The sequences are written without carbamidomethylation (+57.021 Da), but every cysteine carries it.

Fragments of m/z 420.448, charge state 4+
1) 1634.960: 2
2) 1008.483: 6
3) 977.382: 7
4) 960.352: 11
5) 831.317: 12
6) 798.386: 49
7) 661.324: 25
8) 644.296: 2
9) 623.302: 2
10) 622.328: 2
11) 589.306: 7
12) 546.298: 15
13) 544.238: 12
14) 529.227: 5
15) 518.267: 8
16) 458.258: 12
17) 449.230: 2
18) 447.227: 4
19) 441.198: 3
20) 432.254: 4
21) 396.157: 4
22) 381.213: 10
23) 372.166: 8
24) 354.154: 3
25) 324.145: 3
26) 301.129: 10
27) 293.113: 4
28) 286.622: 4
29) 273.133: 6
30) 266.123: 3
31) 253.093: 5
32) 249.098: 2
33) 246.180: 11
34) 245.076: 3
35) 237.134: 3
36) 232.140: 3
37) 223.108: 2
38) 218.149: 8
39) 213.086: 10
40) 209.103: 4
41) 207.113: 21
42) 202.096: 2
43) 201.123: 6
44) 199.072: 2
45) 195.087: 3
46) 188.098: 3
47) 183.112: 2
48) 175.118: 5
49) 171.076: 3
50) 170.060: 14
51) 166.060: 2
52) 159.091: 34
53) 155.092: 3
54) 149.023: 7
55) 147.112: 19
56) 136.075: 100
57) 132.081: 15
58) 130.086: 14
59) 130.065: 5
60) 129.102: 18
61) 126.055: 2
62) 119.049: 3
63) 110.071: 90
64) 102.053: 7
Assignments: 147.112 -> y1; 218.149 -> y2; 381.213 -> y3; 518.267 -> y4; 589.306 -> y5; 324.145 -> b2; 977.382 -> b8; 129.102 -> y1-H2O; 130.086 -> y1-NH3; 201.123 -> y2-NH3; 286.622 -> b4-NH3²⁺; 831.317 -> b7-NH3; 960.352 -> b8-NH3; 195.087 -> int. HG; 209.103 -> int. AH; 245.076 -> int. DE; 266.123 -> int. HQ; 273.133 -> int. HY-CO; 301.129 -> int. HY; 372.166 -> int. AHY; 102.053 -> E immonium; 110.071 -> H immonium; 136.075 -> Y immonium; 159.091 -> W immonium
Putative peptide: WHQHGSDELAHYAK
Posterior probability: 99%
Modified residues: none; Elemental formula: C75H103N23O22; Calculated mass: 1677.7648 Da; Cleavages seen: 7 of 13; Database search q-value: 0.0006; Neutral mass: 1677.763 Da; Stretches of unproven order: W1-H2, Q3-E8
Another precursor seems to contribute: AYEVHDNSIGR, 3+, precursor 420.87. Ions: 175.118 -> y1; 232.140 -> y2; 432.254 -> y4; 546.298 -> y5; 661.324 -> y6; 798.386 -> y7

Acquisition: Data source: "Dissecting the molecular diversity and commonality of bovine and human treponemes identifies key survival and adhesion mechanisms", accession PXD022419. Conditions of this sample: material: cell pellet. Protein digestion was performed with trypsin. The spectra were recorded on Q Exactive.